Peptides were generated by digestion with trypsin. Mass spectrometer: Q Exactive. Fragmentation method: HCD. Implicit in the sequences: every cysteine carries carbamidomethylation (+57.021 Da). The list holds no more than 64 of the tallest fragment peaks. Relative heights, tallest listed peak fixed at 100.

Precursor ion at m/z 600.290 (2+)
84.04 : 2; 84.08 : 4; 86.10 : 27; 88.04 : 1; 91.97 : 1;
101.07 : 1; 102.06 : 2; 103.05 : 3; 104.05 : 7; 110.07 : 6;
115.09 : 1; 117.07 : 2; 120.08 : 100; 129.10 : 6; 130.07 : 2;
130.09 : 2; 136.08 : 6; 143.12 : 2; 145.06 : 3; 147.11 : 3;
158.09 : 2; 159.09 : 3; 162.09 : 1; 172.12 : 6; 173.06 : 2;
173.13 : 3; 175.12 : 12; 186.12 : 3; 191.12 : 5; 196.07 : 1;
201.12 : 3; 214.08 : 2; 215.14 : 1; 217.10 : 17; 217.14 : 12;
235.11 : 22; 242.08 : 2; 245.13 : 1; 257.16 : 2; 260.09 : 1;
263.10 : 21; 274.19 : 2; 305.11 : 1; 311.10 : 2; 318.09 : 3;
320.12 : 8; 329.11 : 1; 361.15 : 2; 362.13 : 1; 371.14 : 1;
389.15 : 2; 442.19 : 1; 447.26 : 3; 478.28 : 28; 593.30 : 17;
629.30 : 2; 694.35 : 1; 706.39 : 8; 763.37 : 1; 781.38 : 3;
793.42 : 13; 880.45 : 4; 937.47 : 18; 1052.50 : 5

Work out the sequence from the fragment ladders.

Precursor m/z = 600.290, charge = 2+, neutral mass = 1198.565 Da.

The y ladder begins at 19.018 (water plus a proton) and is read from the C-terminus:
y1 175.12: +156.10 = R
y2 274.19: +99.07 = V
y4 478.28: +204.09 = perhaps F + G (order unknown)
y5 593.30: +115.02 = D
y6 706.39: +113.09 = L/I
y7 793.42: +87.03 = S
y8 880.45: +87.03 = S
y9 937.47: +57.02 = G
y10 1052.50: +115.03 = D
Step from the final y ion to the whole peptide (MH+): 147.07 = F

Reading from the N-terminal end, the b series starts at a proton (1.007):
b2 263.10: +262.09 = perhaps D + F, or M + M (order unknown)
b3 320.12: +57.02 = G

Putting the steps together: FDGSSLD[gap 204.09]VR. This is not a full sequence. I and L are not distinguished.

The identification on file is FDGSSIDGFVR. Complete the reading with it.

GF accounts for the 204.09 gap (calc. 204.090).
Calculated mass 1198.562 Da; observed 1198.565 Da.

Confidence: confident
Peak assignments:
* 120.08 = imm. F
* 478.28 = y4
* 86.10 = imm. L/I
* 235.11 = a2
* 263.10 = b2
* 937.47 = y9
* 593.30 = y5
* 793.42 = y7
* 175.12 = y1
* 320.12 = b3
* 706.39 = y6
* 1052.50 = y10
* 880.45 = y8
* 201.12 = int SI
* 173.13 = int SI-CO
* 145.06 = int GS
* 257.16 = y2-NH3
* 274.19 = y2
* 242.08 = int DGS-H2O
* 158.09 = y1-NH3
* 389.15 = b4-H2O
* 173.06 = int DG
* 117.07 = int GS-CO
* 260.09 = int DGS
* 88.04 = imm. D